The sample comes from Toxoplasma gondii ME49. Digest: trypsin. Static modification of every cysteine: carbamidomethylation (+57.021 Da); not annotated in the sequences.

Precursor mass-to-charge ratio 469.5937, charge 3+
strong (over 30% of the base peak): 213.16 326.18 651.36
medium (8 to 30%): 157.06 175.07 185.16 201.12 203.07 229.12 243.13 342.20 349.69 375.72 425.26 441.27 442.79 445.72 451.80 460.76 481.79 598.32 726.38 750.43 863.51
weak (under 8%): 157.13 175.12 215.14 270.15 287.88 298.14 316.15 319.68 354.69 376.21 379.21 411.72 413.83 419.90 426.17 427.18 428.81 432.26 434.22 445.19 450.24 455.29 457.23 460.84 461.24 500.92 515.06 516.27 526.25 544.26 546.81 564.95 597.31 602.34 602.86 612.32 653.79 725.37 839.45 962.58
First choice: SDLEVIVPEHLR
Match confidence: 99%
Modifications: none
Chemical formula: C62H103N17O20
Explained intensity: 67%
Cleavages seen: 8 of 11
From protein: Cleft lip and palate transmembrane protein 1 (Clptm1) protein (TGME49_299110, A0A125YNT7)
Protein's organism: Toxoplasma gondii
Precursor neutral mass: 1405.759 Da
Residues whose order the peaks leave open: S1-D2, P8-E9, H10-L11
Assigned peaks:
| m/z | ion |
|---|---|
| 175.12 | y1 |
| 425.26 | y3 |
| 651.36 | y5 |
| 326.18 | y5^2 |
| 750.43 | y6 |
| 375.72 | y6^2 |
| 863.51 | y7 |
| 432.26 | y7^2 |
| 962.58 | y8 |
| 481.79 | y8^2 |
| 602.86 | y10^2 |
| 203.07 | b2 |
| 316.15 | b3 |
| 445.19 | b4 |
| 544.26 | b5 |
| 298.14 | b3-H2O |
| 427.18 | b4-H2O |
| 526.25 | b5-H2O |
| 175.07 | a2 |
| 516.27 | a5 |
| 185.16 | internal VI-CO |
| 201.12 | internal DL-CO |
| 213.16 | internal VI |
| 215.14 | internal LE-CO |
| 229.12 | internal DL |
| 243.13 | internal LE |
| 342.20 | internal LEV |
| 441.27 | internal EVIV |
| 455.29 | internal LEVI |
| 457.23 | internal DLEV |